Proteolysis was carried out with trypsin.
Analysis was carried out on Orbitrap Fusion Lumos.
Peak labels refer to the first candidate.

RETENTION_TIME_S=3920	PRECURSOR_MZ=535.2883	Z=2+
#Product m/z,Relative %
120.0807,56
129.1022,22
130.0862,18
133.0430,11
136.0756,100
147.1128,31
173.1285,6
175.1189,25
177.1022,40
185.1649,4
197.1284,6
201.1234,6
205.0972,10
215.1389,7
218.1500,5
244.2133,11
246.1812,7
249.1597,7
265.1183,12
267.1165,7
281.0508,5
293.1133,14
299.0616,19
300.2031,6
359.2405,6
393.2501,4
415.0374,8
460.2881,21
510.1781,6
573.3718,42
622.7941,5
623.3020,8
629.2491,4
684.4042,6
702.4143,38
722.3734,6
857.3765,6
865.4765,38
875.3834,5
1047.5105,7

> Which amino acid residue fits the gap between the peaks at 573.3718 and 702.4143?
With a residue mass of 129.0426, glutamate (E) matches the gap of 129.0425.

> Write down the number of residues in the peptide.
Its length is 9 residues.

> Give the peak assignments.
175.1189 y1, 359.2405 y3, 460.2881 y4, 573.3718 y5, 702.4143 y6, 865.4765 y7, 205.0972 b2, 684.4042 y6-H2O, 177.1022 a2, 197.1284 LT-H2O internal, 215.1389 LT internal, 265.1183 YE-CO internal, 293.1133 YE internal, 120.0807 imm. F, 136.0756 imm. Y

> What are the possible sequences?
GFYELTLAR, 99%

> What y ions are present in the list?
y1, y3, y4, y5, y6 and y7.

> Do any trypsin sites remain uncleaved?
There are none.